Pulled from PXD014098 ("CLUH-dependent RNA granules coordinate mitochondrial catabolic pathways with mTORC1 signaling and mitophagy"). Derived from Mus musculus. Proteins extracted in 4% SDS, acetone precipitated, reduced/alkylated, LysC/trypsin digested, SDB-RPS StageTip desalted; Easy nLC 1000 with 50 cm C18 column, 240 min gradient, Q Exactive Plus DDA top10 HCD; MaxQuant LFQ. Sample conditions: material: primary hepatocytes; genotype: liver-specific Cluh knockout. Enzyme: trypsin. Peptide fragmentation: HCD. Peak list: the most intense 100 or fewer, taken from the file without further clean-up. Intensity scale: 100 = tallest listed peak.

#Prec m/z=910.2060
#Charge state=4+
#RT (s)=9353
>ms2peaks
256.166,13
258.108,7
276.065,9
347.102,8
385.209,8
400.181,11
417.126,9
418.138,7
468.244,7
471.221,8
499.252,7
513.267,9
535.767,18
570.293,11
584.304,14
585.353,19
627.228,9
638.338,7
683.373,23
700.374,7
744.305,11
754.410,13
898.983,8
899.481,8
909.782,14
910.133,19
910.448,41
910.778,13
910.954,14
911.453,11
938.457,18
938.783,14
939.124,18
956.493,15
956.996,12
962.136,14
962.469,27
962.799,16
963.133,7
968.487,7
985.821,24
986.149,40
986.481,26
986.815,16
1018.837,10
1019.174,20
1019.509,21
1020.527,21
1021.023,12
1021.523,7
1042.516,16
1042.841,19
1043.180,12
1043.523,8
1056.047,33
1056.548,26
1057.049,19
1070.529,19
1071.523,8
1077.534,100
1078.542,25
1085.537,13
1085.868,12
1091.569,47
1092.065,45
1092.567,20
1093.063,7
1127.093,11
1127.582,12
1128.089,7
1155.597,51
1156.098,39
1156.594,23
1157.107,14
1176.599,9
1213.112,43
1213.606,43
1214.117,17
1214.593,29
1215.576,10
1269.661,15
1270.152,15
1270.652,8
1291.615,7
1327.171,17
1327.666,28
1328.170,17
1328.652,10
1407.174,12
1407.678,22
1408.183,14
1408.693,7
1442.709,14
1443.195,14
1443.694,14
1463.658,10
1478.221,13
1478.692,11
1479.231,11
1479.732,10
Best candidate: LAAEGAAVAAC[Carbamidomethyl]DLDGAAAQDTVRLLGSPGSEDGAPRGK 0.99
Calculated monoisotopic mass: 3636.7802 Da
Matched intensity: 70%
Bond coverage: 21 of 37
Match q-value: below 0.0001
Protein match: (3R)-3-hydroxyacyl-CoA dehydrogenase (Hsd17b8, P50171)
Protein positions: 29-66
Neutral mass: 3636.795 Da
Order taken from the database: L1-A3, G5-A6, T21-L25, G26-S27, P28-E31, G33-K38
Fragment ions:
585.353,y6
700.374,y7
1070.529,y11
535.767,y11^2
1214.593,y13
898.983,y18^2
956.493,y19^2
1020.527,y20^2
1056.047,y21^2
1091.569,y22^2
1127.093,y23^2
1155.597,y24^2
1213.112,y25^2
1269.661,y26^2
1327.171,y27^2
1407.174,y28^2
938.457,y28^3
1442.709,y29^2
962.136,y29^3
1478.221,y30^2
985.821,y30^3
1018.837,y31^3
1042.516,y32^3
256.166,b3
385.209,b4
513.267,b6
584.304,b7
683.373,b8
754.410,b9
258.108,internal AEG
276.065,internal C[Carbamidomethyl]D
347.102,internal AC[Carbamidomethyl]D
418.138,internal AAC[Carbamidomethyl]D
899.481,y18^2 13C
956.996,y19^2 13C
962.469,y29^3 13C
962.799,y29^3 13C2
963.133,y29^3 13C3
986.149,y30^3 13C
986.481,y30^3 13C2
986.815,y30^3 13C3
1019.174,y31^3 13C
1019.509,y31^3 13C2
1021.023,y20^2 13C
1021.523,y20^2 13C2
1042.841,y32^3 13C
1043.180,y32^3 13C2
1043.523,y32^3 13C3
1056.548,y21^2 13C
1057.049,y21^2 13C2
1071.523,y11 13C
1092.065,y22^2 13C
1092.567,y22^2 13C2
1093.063,y22^2 13C3
1156.098,y24^2 13C
1156.594,y24^2 13C2
1213.606,y25^2 13C
1214.117,y25^2 13C2
1270.152,y26^2 13C
1270.652,y26^2 13C2
1327.666,y27^2 13C
1328.170,y27^2 13C2
1407.678,y28^2 13C
1408.183,y28^2 13C2
1408.693,y28^2 13C3